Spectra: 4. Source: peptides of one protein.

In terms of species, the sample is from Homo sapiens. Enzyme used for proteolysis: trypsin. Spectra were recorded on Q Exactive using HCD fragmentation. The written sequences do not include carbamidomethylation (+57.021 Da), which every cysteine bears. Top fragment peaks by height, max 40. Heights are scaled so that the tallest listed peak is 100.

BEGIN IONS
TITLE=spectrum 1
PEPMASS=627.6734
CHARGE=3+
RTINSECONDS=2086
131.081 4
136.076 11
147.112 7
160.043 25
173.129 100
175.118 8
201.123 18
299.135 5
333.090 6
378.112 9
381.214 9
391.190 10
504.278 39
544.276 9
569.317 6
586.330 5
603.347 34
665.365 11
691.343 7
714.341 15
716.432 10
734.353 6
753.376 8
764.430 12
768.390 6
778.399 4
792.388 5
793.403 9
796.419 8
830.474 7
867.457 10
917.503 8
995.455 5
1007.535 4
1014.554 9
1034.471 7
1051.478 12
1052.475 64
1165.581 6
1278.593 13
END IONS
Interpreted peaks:
| m/z | ion |
|---|---|
| 175.118 | y1 |
| 391.190 | y3 |
| 504.278 | y4 |
| 603.347 | y5 |
| 716.432 | y6 |
| 830.474 | y7 |
| 917.503 | y8 |
| 1014.554 | y9 |
| 796.419 | b8 |
| 867.457 | b9 |
| 1165.581 | b12 |
| 778.399 | b8-18 |
| 299.135 | int(PSN) |
Likeliest peptide: VKGPGDLEAPSNLVISER
Conf.: 0.99
Also possible: none close

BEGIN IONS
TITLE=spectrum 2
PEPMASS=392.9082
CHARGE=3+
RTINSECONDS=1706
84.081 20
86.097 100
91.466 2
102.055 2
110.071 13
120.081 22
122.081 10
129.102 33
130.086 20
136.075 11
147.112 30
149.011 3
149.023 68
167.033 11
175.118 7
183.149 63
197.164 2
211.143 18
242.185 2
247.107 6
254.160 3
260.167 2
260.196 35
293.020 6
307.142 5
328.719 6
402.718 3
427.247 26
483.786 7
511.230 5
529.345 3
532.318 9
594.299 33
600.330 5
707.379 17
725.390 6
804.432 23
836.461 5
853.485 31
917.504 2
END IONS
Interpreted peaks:
| m/z | ion |
|---|---|
| 147.112 | y1 |
| 260.196 | y2 |
| 600.330 | y5 |
| 853.485 | y7 |
| 427.247 | y7(2+) |
| 483.786 | y8(2+) |
| 532.318 | y9(2+) |
| 211.143 | b2 |
| 129.102 | y1-18 |
| 130.086 | y1-17 |
| 242.185 | y2-18 |
| 836.461 | y7-17 |
| 183.149 | a2 |
| 254.160 | int(PR) |
| 594.299 | int(PRPQD) |
| 707.379 | int(PRPQDL) |
| 84.081 | imm(K-17) |
| 86.097 | imm(L/I) |
Likeliest peptide: LPLPRPQDLK
Conf.: 0.99
Also possible: none close

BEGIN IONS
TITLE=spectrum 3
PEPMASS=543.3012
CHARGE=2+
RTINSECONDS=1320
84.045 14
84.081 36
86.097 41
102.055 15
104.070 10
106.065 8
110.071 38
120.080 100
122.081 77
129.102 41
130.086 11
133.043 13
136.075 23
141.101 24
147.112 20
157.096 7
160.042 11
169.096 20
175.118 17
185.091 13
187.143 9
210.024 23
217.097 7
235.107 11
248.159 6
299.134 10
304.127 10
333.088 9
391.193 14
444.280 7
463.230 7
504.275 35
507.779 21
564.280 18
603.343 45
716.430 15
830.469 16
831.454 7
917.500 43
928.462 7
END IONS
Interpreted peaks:
| m/z | ion |
|---|---|
| 175.118 | y1 |
| 391.193 | y3 |
| 504.275 | y4 |
| 603.343 | y5 |
| 716.430 | y6 |
| 830.469 | y7 |
| 917.500 | y8 |
| 507.779 | y9(2+) |
| 169.096 | b2 |
| 141.101 | a2 |
| 299.134 | int(PSN) |
| 84.045 | imm(E-18) |
| 86.097 | imm(L/I) |
| 102.055 | imm(E) |
Likeliest peptide: APSNLVISER
Conf.: 0.99
Also possible: none close

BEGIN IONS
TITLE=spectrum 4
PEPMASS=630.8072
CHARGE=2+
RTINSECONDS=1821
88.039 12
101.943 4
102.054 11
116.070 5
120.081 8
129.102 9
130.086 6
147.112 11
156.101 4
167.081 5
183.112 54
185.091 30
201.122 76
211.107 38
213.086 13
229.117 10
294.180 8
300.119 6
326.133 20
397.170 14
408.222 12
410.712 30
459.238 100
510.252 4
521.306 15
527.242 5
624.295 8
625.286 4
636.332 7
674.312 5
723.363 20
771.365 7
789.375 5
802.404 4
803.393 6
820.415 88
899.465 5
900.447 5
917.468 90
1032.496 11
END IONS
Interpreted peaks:
| m/z | ion |
|---|---|
| 147.112 | y1 |
| 294.180 | y2 |
| 408.222 | y3 |
| 521.306 | y4 |
| 636.332 | y5 |
| 723.363 | y6 |
| 820.415 | y7 |
| 410.712 | y7(2+) |
| 917.468 | y8 |
| 459.238 | y8(2+) |
| 1032.496 | y9 |
| 229.117 | b2 |
| 625.286 | b6 |
| 129.102 | y1-18 |
| 130.086 | y1-17 |
| 802.404 | y7-18 |
| 803.393 | y7-17 |
| 899.465 | y8-18 |
| 900.447 | y8-17 |
| 211.107 | b2-18 |
| 326.133 | b3-18 |
| 102.054 | a1 |
| 201.122 | a2 |
| 167.081 | int(PS-18) |
| 185.091 | int(PS) |
| 213.086 | int(DP) |
| 300.119 | int(PSD) |
| 397.170 | int(DPPS) |
| 510.252 | int(PPSDL) |
| 527.242 | int(PSDLN) |
| 624.295 | int(PPSDLN) |
| 674.312 | int(PSDLNF) |
| 88.039 | imm(D) |
| 120.081 | imm(F) |
Likeliest peptide: EVDPPSDLNFK
Conf.: 0.99
Also possible: none close

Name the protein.
Collagen alpha-1(XII) chain (COL12A1, Q99715).